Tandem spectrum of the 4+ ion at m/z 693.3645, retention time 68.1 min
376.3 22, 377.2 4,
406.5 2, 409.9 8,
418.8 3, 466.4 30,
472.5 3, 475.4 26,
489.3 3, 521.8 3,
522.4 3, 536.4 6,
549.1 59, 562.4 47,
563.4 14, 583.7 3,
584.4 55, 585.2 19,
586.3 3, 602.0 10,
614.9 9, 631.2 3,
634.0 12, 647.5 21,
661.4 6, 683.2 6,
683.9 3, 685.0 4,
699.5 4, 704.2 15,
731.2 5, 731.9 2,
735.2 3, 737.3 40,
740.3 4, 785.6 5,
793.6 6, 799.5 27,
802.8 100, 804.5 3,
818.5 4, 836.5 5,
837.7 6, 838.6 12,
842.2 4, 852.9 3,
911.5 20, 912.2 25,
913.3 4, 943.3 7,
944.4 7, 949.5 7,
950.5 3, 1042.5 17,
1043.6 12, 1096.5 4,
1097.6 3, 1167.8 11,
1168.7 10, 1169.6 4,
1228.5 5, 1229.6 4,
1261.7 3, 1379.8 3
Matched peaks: {"376.3": "y1+", "562.4": "y2+", "661.4": "y3+", "802.8": "y12++", "911.5": "y14++", "836.5": "b5+", "949.5": "b6+", "475.4": "b6++", "549.1": "b7++", "1167.8": "b8+", "584.4": "b8++", "818.5": "b5-H2O+", "563.4": "y2+ iso1", "950.5": "b6+ iso1", "1168.7": "b8+ iso1"}
Rank 1: [TMT6plex]-FMVQTIFAPPNTSDMEAVWK[TMT6plex], 90%
Modified residues: a TMT 6/10/11-plex tag on the N-terminus and a TMT 6/10/11-plex tag on K20; Formula: C122[13C]8H198N26[15N]2O34S2; Monoisotopic mass: 2769.4276 Da; Precursor error: +0.5 ppm; Intensity explained: 50%; Bonds covered: 7 of 19; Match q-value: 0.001; Neutral mass: 2769.429 Da

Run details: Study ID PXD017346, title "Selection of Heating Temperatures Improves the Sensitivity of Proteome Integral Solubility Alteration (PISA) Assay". Source species: Homo sapiens. Sample conditions: material: cell line lysate. The peptides result from digestion with trypsin. Spectra from Orbitrap Fusion, fragmentation method CID. Fragment masses are of low resolution, good to about 0.5 m/z.